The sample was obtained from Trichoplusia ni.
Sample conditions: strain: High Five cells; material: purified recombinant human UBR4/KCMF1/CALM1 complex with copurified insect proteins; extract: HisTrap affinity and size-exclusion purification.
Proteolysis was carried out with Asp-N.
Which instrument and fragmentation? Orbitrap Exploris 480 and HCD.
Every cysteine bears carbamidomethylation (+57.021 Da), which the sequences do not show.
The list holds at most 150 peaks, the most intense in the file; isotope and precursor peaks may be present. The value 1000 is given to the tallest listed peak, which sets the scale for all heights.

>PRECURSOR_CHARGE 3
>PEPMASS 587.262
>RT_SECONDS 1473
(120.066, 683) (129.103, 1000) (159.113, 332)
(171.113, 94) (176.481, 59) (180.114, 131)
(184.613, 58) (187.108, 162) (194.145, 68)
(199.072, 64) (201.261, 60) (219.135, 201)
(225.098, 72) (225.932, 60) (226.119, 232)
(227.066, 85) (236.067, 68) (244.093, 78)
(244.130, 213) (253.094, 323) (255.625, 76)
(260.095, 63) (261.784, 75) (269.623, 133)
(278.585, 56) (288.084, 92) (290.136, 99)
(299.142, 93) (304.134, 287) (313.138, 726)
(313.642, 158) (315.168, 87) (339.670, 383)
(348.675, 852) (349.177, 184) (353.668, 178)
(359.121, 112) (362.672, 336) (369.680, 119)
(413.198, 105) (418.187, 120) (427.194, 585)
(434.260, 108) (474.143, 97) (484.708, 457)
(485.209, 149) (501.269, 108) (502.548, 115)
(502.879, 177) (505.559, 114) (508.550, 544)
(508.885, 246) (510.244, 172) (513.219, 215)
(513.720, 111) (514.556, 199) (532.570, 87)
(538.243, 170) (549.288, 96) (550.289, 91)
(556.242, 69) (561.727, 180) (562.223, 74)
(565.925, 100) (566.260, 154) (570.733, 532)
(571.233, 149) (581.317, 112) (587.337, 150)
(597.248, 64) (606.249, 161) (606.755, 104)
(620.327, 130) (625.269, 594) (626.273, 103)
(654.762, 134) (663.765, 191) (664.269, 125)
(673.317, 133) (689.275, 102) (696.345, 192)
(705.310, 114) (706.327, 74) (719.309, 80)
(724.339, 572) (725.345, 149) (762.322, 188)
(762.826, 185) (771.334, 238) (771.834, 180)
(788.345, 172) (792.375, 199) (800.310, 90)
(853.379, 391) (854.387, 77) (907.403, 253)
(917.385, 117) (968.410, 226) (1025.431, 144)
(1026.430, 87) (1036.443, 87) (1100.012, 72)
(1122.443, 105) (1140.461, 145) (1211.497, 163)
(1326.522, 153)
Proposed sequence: DHRESVEDGDADKSVT
Estimated probability: 0.99
Modified residues: none; Calculated monoisotopic mass: 1758.7656 Da; Matched intensity: 63%; Bonds covered: 12 of 15; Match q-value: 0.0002; Protein: Serine/arginine repetitive matrix protein 1-like (LOC113503657, A0A7E5WMZ1); Order not shown by the fragments: D1-H2, R3-E4, K13-S14
Identified fragments:
y1 120.07
y2 219.14
y4 434.26
y5 549.29
y6 620.33
y8 792.38
y9 907.40
y10 1036.44
b2 253.09
b4 538.24
b4++ 269.62
b5 625.27
b5++ 313.14
b6 724.34
b6++ 362.67
b7 853.38
b7++ 427.19
b8 968.41
b8++ 484.71
b9 1025.43
b9++ 513.22
b10 1140.46
b10++ 570.73
b11 1211.50
b11++ 606.25
b12 1326.52
b12++ 663.77
b14++ 771.33
b5-H2O++ 304.13
b6-H2O 706.33
b6-H2O++ 353.67
b7-H2O++ 418.19
b10-H2O 1122.44
b10-H2O++ 561.73
b11-H2O++ 597.25
b12-H2O++ 654.76
b14-H2O++ 762.32
a2 225.10
a4 510.24
a6 696.35
int. SV-CO 159.11
int. SV 187.11
int. GDA 244.09
int. DK 244.13
int. DGD 288.08
int. ADK 315.17
int. DGDA 359.12
b5++ isotope 313.64
b8++ isotope 485.21
b9++ isotope 513.72
b10++ isotope 571.23
b11++ isotope 606.76
b5 isotope 626.27
b12++ isotope 664.27
b6 isotope 725.35
b14-H2O++ isotope 762.83
b14++ isotope 771.83
b7 isotope 854.39
b9 isotope 1026.43